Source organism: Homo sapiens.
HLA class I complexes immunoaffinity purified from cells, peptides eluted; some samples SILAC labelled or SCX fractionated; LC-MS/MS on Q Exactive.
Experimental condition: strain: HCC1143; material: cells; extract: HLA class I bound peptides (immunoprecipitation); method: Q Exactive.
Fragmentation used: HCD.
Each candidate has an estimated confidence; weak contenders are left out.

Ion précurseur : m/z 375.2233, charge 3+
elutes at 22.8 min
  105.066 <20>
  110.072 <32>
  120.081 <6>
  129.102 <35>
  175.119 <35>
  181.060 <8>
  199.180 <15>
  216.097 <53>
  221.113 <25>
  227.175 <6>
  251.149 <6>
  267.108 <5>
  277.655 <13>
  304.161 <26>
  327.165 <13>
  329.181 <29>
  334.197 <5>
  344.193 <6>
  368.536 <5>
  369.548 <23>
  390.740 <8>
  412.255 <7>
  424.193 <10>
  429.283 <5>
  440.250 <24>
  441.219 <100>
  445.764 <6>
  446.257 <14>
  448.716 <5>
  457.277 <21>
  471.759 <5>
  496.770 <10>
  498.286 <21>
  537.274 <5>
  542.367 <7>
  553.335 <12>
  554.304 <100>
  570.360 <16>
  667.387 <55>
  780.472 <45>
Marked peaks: 175.119 = y1; 304.161 = y2; 441.219 = y3; 221.113 = y3++; 554.304 = y4; 277.655 = y4++; 667.387 = y5; 334.197 = y5++; 780.472 = y6; 390.740 = y6++; 498.286 = y8++; 344.193 = b3; 457.277 = b4; 570.360 = b5; 424.193 = y3-NH3; 537.274 = y4-NH3; 446.257 = y7-NH3++; 327.165 = b3-NH3; 440.250 = b4-NH3; 553.335 = b5-NH3; 429.283 = a4; 542.367 = a5; 369.548 = precursor-NH3+++; 199.180 = internal LI-CO; 216.097 = internal SQ; 227.175 = internal LI; 251.149 = internal IH; 267.108 = internal HQ[Deamidated]; 329.181 = internal SQL; 110.072 = H immonium
Call: KSQLIIHQ[Deamidated]R [85%] / KSQLLLHQ[Deamidated]R [15%]
Modifications: deamidation on Q8
Elemental formula: C49H86N16O14
Explained intensity: 87%
Precursor neutral mass: 1122.648 Da
Order taken from the database: S2-Q3